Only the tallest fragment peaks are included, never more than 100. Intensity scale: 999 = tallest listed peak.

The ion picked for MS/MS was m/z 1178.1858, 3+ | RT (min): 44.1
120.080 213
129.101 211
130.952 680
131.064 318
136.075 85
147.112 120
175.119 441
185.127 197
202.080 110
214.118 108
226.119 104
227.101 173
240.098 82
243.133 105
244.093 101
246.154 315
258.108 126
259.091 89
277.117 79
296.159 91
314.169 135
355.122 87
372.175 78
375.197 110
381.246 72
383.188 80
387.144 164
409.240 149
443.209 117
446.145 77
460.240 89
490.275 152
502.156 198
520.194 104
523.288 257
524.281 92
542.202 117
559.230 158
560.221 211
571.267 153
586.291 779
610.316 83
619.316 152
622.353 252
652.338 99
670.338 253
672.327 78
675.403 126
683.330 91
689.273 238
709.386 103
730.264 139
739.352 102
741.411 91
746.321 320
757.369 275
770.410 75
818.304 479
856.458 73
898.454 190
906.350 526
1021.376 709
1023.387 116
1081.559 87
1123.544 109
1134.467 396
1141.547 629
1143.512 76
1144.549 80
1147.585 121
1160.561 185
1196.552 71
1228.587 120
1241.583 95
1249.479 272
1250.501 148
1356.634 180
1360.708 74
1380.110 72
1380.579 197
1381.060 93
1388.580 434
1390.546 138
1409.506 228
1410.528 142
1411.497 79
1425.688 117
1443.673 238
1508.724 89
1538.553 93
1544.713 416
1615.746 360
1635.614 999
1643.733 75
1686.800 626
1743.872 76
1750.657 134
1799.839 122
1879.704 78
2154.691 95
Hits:
1. ALEEQVSPPTINVFEQDPEC(+57.02)DIDC(+57.02)C(+57.02)PNEAR (prob. 99%)
Elemental formula: C146H226N40O56S3; Error: +3.6 ppm; Share of listed intensity explained: 51%; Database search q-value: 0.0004
Matched peaks:
mz,ion
1635.614,y13+
586.291,y5+
1021.376,y8+
906.350,y7+
818.304,y13++
175.119,y1+
1388.580,y23++
1134.467,y9+
746.321,y6+
246.154,y2+
757.369,b7+
1249.479,y10+
523.288,internal PPTIN
670.338,b6+
622.353,internal PPTINV
1409.506,y11+
120.080,immonium F
502.156,internal DPEC(+57.02)
185.127,b2+
227.101,internal PE
571.267,b5+
409.240,internal PPTI
730.264,internal PEC(+57.02)DID
314.169,b3+
258.108,internal EQ
1147.585,b11-H2O+
443.209,b4+
375.197,y3+
214.118,internal NV
243.133,internal LE
739.352,b7-H2O+
244.093,internal QD
1538.553,y12+
296.159,b3-H2O+
259.091,internal EE
240.098,internal EQ-H2O
383.188,internal SPPT
277.117,internal FE
372.175,internal LEE
1360.708,b13-H2O+

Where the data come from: Sample details: organism: human gut metagenome; material: feces (ex vivo cultured gut microbiota). Enzyme used for proteolysis: trypsin. Run on Orbitrap Exploris 480, fragmented with HCD.